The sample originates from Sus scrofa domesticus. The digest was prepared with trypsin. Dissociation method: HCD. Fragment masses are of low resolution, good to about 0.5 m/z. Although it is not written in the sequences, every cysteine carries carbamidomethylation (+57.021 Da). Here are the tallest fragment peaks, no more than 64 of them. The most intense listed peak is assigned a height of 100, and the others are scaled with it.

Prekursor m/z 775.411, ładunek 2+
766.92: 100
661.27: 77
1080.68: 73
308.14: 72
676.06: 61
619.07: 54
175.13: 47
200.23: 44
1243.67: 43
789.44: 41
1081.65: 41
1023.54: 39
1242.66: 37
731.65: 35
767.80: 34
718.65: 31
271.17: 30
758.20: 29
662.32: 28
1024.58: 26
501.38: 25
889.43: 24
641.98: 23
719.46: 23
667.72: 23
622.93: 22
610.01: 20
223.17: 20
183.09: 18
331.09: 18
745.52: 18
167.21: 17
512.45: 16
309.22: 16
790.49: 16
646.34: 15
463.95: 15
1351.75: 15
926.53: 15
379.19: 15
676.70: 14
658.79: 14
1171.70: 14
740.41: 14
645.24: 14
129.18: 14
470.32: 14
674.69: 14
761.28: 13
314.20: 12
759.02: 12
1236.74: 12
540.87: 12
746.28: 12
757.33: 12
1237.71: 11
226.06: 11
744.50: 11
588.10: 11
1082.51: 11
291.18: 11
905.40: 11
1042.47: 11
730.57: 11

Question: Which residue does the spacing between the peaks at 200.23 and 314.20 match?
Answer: The spacing of 113.97 matches asparagine (N), whose residue mass is 114.04.

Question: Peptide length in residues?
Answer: It contains 14 residues.

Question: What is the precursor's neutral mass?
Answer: Take the m/z, subtract 1.00728, multiply what remains by 2, and you get 1548.807 Da.

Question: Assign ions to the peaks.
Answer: y1 +R at 175.13, y5 at 501.38, y6 +C at 661.27, y7 +K at 789.44, y8 +H at 926.53, y8²⁺ at 463.95, y9 +P at 1023.54, y9²⁺ at 512.45, y10 +G at 1080.68, y10²⁺ at 540.87, y11 +K(+27.99) at 1236.74, y11²⁺ at 619.07, y12²⁺ +N at 676.06, b2 +AQ at 200.23, b3 +N at 314.20, b4 +K(+27.99) at 470.32, b7 +GPH at 761.28, b8 +K at 889.43, y2-NH3 at 271.17, b2-NH3 at 183.09, y6+i at 662.32, y7+i at 790.49, y9+i at 1024.58, y10+i at 1081.65, y11+i at 1237.71

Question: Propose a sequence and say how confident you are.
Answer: AQNK(+27.99)GPHKCGGVLR [90%]